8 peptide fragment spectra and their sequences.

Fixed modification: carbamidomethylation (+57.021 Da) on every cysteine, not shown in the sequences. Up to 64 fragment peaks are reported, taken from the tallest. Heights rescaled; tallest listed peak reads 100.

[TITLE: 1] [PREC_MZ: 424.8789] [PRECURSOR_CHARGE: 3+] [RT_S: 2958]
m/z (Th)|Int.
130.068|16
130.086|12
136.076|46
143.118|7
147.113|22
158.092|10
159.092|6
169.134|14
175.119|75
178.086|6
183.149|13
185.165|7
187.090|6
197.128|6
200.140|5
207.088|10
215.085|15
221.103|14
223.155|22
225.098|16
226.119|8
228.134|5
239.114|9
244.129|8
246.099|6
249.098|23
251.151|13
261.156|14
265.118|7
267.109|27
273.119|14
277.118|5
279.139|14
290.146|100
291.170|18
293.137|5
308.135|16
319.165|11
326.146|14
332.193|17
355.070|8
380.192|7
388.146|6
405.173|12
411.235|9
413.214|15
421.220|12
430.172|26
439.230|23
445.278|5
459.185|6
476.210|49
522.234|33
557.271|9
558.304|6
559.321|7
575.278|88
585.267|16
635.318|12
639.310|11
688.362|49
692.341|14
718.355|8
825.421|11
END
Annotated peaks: y2+ 290.146, y5+ 575.278, y1+ 175.119, y4+ 476.210, y6+ 688.362, immonium Y 136.076, int(EH) 267.109, int(YEH) 430.172, int(EH-H2O) 249.098, int(HI-CO) 223.155, a2+ 291.170, b4+ 585.267, y7++ 413.214, y2-NH3+ 273.119, y5-H2O++ 279.139, int(HI) 251.151, y3+ 405.173, y7+ 825.421, b2+ 319.165, y1-NH3+ 158.092, y5-H2O+ 557.271, int(EH-CO) 239.114, int(EHI) 380.192, y3-NH3+ 388.146, y4-NH3+ 459.185, b4++ 293.137
Candidate: [Acetyl]-LYEHIVADDR (99%)

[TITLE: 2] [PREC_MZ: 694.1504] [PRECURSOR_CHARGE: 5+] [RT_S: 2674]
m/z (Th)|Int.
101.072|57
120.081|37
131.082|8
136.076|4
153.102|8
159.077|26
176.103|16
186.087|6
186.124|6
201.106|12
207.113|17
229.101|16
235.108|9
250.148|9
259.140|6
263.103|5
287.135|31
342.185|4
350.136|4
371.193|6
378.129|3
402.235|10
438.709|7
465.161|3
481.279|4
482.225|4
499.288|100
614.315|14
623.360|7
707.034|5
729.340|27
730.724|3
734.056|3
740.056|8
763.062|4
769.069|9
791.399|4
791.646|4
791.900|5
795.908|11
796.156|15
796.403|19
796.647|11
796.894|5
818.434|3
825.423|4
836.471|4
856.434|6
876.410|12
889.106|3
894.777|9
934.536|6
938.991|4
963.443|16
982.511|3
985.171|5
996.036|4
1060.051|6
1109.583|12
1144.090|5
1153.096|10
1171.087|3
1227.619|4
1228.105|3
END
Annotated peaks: y5+ 499.288, immonium Q 101.072, immonium F 120.081, b3+ 287.135, y7+ 729.340, b2+ 159.077, int(SF-CO) 207.113, int(PM) 229.101, y9+ 963.443, y6+ 614.315, int(PM-CO) 201.106, y8+ 876.410, y4+ 402.235, int(SF) 235.108, y5++ 250.148, a2+ 131.082, y8++ 438.709, a3+ 259.140, int(GK) 186.124, int(GQ) 186.087, int(FD) 263.103, immonium Y 136.076, y5-H2O+ 481.279, int(PMI) 342.185, y9++ 482.225, int(SFD) 350.136, int(SFDD) 465.161, int(FDD) 378.129
Candidate: TGQPMINLYTDRETGKLKGEATVSFDDPPSAK (90%)

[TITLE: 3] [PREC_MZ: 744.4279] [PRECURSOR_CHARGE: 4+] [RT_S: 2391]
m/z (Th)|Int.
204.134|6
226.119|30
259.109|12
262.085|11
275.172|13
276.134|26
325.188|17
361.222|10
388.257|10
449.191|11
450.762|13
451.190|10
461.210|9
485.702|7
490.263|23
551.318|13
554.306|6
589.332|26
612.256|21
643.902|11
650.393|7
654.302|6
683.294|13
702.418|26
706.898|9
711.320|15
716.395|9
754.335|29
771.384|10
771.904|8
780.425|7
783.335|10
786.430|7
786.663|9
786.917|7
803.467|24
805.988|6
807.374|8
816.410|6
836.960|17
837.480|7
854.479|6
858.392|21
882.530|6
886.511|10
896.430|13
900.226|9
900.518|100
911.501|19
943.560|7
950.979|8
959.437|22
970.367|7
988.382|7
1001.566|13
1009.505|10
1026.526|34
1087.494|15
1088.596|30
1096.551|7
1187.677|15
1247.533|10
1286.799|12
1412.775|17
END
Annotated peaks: y8+ 900.518, y10+ 1088.596, y5+ 589.332, y6+ 702.418, b2+ 276.134, y7+ 803.467, y4+ 490.263, int(VPQ) 325.188, y13+ 1412.775, y11+ 1187.677, y8++ 450.762, y9+ 1001.566, b2-NH3+ 259.109, y3+ 361.222, y13++ 706.898, b4+ 461.210, y7-NH3+ 786.430, b16++ 943.560
Candidate: FQNALLVRYTKKVPQVSTPTLVEVSR isolated at M+1 (90%)

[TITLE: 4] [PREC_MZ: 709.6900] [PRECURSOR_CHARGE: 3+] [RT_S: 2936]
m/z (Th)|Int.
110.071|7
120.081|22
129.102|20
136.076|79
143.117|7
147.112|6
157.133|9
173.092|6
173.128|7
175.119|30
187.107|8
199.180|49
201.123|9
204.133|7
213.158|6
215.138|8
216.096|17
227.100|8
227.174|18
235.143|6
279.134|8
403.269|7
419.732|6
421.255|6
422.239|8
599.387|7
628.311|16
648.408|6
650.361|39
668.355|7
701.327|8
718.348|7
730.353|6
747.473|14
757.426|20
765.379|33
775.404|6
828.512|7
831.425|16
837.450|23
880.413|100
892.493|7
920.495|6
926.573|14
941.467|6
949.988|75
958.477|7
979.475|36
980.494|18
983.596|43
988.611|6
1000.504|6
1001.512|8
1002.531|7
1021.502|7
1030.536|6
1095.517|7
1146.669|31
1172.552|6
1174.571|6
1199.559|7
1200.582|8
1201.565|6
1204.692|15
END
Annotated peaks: y7+ 880.413, immonium Y 136.076, y16++ 949.988, y5+ 650.361, y8+ 979.475, y6+ 765.379, y1+ 175.119, immonium F 120.081, int(IS) 201.123, int(EP) 227.100, int(SV) 187.107, y10+ 1199.559, int(IS-CO) 173.128, y16-NH3++ 941.467, y3+ 421.255, b13-H2O++ 730.353
Candidate: [Acetyl]-GEPRFISVGYVDDTQFVR (90%)

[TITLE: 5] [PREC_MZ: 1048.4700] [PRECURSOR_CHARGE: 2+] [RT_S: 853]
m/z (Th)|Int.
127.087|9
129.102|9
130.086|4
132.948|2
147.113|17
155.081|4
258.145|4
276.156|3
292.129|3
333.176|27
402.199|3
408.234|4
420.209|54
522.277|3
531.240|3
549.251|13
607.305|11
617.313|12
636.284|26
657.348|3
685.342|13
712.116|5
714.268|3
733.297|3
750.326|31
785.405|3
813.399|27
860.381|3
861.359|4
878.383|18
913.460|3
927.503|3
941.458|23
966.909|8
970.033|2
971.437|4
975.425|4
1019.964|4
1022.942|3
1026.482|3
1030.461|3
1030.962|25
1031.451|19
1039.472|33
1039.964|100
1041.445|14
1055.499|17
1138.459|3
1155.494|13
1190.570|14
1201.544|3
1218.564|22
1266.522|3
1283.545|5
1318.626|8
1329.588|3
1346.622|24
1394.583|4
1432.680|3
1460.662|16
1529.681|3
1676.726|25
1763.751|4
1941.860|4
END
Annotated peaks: precursor-NH3++ 1039.964, y4+ 420.209, precursor-H2O++ 1039.472, y7+ 750.326, y3+ 333.176, b7+ 813.399, y6+ 636.284, b14+ 1676.726, b11+ 1346.622, b8+ 941.458, b10+ 1218.564, y8+ 878.383, y1+ 147.113, b9+ 1055.499, b12+ 1460.662, a10+ 1190.570, y9+ 1041.445, y5+ 549.251, y10+ 1155.494, b6+ 685.342, y1-H2O+ 129.102, a2+ 127.087, b17-NH3++ 966.909, a11+ 1318.626, y11+ 1283.545, y8-NH3+ 861.359, b4+ 408.234, y1-NH3+ 130.086, y16++ 971.437, y2-H2O+ 258.145, b2+ 155.081, b17++ 975.425, y12-NH3+ 1394.583, y17++ 1019.964, y16+ 1941.860, y7-NH3+ 733.297, a6+ 657.348, y5-H2O+ 531.240, b11-NH3+ 1329.588, int(YQ) 292.129, y11-NH3+ 1266.522, y10-NH3+ 1138.459, y4-H2O+ 402.199, a7+ 785.405, y8-H2O+ 860.381, a8+ 913.460, b5+ 522.277, y2+ 276.156, b13-H2O+ 1529.681, b10-NH3+ 1201.544
Candidate: GPPRNYQQNYQNSESGEK (90%)

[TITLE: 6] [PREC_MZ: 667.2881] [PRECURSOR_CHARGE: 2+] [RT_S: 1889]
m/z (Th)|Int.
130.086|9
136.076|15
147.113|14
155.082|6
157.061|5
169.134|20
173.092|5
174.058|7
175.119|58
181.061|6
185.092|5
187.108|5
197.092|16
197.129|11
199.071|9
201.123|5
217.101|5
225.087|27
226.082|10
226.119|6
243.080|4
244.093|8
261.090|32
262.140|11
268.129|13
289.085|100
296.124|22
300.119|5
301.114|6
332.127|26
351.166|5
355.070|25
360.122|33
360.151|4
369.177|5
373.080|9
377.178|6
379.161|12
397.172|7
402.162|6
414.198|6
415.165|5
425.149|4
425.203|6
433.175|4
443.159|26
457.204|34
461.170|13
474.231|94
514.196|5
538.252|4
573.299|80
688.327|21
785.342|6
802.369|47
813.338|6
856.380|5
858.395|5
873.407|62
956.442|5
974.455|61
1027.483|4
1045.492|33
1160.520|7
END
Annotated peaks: b2+ 289.085, y4+ 474.231, y5+ 573.299, y8+ 873.407, y9+ 974.455, y1+ 175.119, y7+ 802.369, y4-NH3+ 457.204, b3+ 360.122, y10+ 1045.492, a2+ 261.090, b4-H2O+ 443.159, a3+ 332.127, y6+ 688.327, int(VP-CO) 169.134, b4+ 461.170, int(VP) 197.129, y11+ 1160.520, b1+ 174.058, y3+ 377.178, y7-NH3+ 785.342, int(AND) 301.114, int(TAND) 402.162, int(AT-H2O) 155.082, y8-NH3+ 856.380, b5-H2O+ 514.196, int(PS) 185.092, int(AT) 173.092, y9-H2O+ 956.442, int(PSD) 300.119, y10-H2O+ 1027.483, a4+ 433.175, y3-NH3+ 360.151
Candidate: [Acetyl]-MDATANDVPSDR (99%)

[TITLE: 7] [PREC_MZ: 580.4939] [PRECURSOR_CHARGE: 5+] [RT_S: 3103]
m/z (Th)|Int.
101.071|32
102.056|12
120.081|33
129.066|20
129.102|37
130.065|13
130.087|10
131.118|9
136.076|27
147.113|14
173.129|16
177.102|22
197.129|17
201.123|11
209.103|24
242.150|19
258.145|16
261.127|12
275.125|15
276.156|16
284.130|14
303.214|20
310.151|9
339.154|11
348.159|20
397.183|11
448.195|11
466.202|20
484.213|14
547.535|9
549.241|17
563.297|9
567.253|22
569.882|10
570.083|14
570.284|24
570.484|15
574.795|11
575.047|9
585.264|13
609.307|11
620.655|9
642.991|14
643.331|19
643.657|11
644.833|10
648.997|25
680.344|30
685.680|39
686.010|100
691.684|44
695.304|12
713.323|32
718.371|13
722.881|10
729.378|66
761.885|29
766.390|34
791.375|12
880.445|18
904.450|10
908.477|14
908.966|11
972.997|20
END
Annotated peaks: y18+++ 729.378, y17+++ 691.684, y1-H2O+ 129.102, b7+ 713.323, immonium Q 101.071, y16+++ 648.997, b2+ 209.103, b6-H2O+ 567.253, b5-H2O+ 466.202, b7-H2O++ 348.159, y16++ 972.997, y2+ 276.156, y2-H2O+ 258.145, b5+ 484.213, y15++ 908.477, y1+ 147.113, b6-H2O++ 284.130, b6+ 585.264, b7-H2O+ 695.304, immonium E 102.056, y6+ 791.375, b4+ 397.183, y10++ 609.307, y12++ 722.881, y1-NH3+ 130.087, y7+ 904.450, b3+ 310.151
Candidate: AHTSSTQLQEELEKVANQIKEEEEK (99%)

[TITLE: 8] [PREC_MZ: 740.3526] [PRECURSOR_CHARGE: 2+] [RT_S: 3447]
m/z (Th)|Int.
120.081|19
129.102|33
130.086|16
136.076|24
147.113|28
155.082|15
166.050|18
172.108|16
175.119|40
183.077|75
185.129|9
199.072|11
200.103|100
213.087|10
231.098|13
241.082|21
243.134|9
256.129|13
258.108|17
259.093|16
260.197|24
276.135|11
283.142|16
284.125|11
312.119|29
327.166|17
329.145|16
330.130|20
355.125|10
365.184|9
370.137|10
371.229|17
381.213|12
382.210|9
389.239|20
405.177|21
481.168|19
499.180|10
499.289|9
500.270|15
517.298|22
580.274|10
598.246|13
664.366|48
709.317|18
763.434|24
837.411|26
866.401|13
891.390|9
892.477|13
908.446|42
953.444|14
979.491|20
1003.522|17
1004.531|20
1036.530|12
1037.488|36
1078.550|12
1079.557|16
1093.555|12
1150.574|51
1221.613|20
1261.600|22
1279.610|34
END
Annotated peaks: b2+ 200.103, b2-NH3+ 183.077, y11+ 1150.574, y5+ 664.366, y12+ 1279.610, y1-H2O+ 129.102, b3-NH3+ 312.119, y1+ 147.113, y6+ 763.434, y2+ 260.197, y12-H2O+ 1261.600, y4+ 517.298, int(FQE) 405.177, y3+ 389.239, immonium F 120.081, y3-H2O+ 371.229, int(QE) 258.108, a2+ 172.108, y1-NH3+ 130.086, b3+ 329.145, y4-NH3+ 500.270, y7+ 892.477, y10+ 1093.555, y9+ 1036.530, int(FQ) 276.135, int(EL) 243.134, y4-H2O+ 499.289
Candidate: AQEGGGSEVFQELK isolated at M+1 (85%); AQ[Deamidated]EGGGSEVFQELK (5%)

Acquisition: Sample species: Homo sapiens. Digestion enzyme: trypsin. Fragmented using HCD.